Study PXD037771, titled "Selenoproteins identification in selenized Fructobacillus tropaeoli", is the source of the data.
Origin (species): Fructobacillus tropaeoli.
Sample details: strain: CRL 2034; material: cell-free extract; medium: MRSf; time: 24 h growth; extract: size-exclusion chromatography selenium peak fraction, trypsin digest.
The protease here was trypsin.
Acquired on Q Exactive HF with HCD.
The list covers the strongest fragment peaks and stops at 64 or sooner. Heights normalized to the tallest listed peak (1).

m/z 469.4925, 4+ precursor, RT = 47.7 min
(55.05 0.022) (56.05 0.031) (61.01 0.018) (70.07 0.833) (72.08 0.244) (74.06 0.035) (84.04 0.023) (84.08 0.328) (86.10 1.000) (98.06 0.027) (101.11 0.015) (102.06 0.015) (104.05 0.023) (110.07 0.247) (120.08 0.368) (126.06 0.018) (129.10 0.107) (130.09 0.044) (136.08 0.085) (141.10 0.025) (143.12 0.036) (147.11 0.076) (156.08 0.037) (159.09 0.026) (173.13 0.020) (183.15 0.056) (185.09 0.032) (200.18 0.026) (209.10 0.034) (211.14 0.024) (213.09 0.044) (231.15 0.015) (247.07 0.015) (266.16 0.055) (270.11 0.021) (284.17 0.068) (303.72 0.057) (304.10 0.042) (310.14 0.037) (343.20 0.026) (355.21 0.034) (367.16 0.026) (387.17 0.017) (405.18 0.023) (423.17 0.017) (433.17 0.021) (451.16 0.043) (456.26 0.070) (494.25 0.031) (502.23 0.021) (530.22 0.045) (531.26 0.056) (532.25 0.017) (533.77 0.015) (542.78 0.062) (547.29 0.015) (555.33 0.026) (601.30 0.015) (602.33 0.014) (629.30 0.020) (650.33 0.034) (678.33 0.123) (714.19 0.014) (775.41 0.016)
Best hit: KVDMGFLPPDGYVTAHK
Match confidence: firm
Alternative assignments: none close
Intensity explained: 88%; Backbone bonds with an ion: 11 of 16; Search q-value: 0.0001; Protein match: Periplasmic component (PhnD) (R53137_KAKDMLNK_00803, A0ABM9MUD6); Residues: 101-117; Protein's organism: Fructobacillus tropaeoli; Order not fixed by the main ion series: K1-D3, M4-G5, P9-D10, G11-Y12
Annotation: P immonium = 70.07, V immonium = 72.08, y1^2+ = 74.06, K-NH3 immonium = 84.08, L/I immonium = 86.10, a1 = 101.11, M immonium = 104.05, H immonium = 110.07, F immonium = 120.08, y1-H2O = 129.10, y1-NH3 = 130.09, Y immonium = 136.08, y1 = 147.11, internal-PD-CO = 185.09, a2 = 200.18, internal-AH = 209.10, b2-NH3 = 211.14, internal-PD = 213.09, internal-DM = 247.07, y2-H2O = 266.16, internal-PDG = 270.11, y2 = 284.17, internal-DMG = 304.10, b3 = 343.20, y3 = 355.21, internal-PPDG = 367.16, internal-PDGY = 433.17, internal-DMGF = 451.16, y4 = 456.26, y9^2+ = 494.25, internal-PPDGY = 530.22, b5 = 531.26, y10-H2O^2+ = 533.77, y10^2+ = 542.78, y5 = 555.33, internal-PPDGYV = 629.30, a6 = 650.33, b6 = 678.33, y7 = 775.41